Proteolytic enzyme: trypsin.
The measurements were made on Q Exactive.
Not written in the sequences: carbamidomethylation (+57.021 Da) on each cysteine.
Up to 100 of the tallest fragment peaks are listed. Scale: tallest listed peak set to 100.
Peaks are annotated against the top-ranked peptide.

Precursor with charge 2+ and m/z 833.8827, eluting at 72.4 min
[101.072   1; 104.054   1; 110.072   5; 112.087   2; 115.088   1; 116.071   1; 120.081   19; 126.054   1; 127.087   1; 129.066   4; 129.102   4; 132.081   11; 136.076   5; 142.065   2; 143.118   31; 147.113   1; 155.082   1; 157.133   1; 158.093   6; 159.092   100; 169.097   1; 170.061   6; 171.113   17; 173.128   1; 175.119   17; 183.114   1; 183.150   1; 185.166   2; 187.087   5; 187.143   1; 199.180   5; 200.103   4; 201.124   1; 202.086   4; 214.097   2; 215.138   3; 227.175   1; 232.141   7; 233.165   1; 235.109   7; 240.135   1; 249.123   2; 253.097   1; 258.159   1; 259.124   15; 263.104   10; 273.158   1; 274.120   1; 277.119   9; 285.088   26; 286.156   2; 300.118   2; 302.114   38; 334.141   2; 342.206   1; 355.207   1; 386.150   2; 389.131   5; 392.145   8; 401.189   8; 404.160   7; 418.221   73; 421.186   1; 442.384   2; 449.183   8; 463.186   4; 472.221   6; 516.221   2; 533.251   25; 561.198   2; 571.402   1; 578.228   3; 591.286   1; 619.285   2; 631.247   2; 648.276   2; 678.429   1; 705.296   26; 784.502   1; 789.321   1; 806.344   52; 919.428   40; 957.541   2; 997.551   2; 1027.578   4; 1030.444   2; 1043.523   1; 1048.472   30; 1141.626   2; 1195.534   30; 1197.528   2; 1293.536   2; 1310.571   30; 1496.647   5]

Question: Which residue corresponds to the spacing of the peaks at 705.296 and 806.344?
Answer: Subtraction gives 101.048, which matches the residue mass of threonine (T) (101.048).

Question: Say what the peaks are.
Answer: 112.087 is imm(R-NH3) | 120.081 is imm(F) | 143.118 is a2 | 158.093 is y1-NH3 | 159.092 is imm(W) | 171.113 is b2 | 175.119 is y1 | 187.143 is IT-CO internal | 215.138 is IT internal | 232.141 is y2 | 235.109 is DF-CO internal | 249.123 is FE-CO internal | 258.159 is VW-CO internal | 263.104 is DF internal | 274.120 is WD-CO internal | 277.119 is FE internal | 286.156 is VW internal | 302.114 is WD internal | 389.131 is TGDD internal | 392.145 is DFE internal | 418.221 is y3 | 449.183 is WDF internal | 472.221 is b4 | 516.221 is y4-NH3 | 533.251 is y4 | 578.228 is WDFE internal | 619.285 is b5 | 631.247 is y5-NH3 | 648.276 is y5 | 705.296 is y6 | 789.321 is y7-NH3 | 806.344 is y7 | 919.428 is y8 | 1048.472 is y9 | 1195.534 is y10 | 1293.536 is y11-NH3 | 1310.571 is y11 | 1496.647 is y12

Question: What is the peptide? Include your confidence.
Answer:
* AVWDFEITGDDWGR [99%]

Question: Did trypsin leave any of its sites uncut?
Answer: None were missed.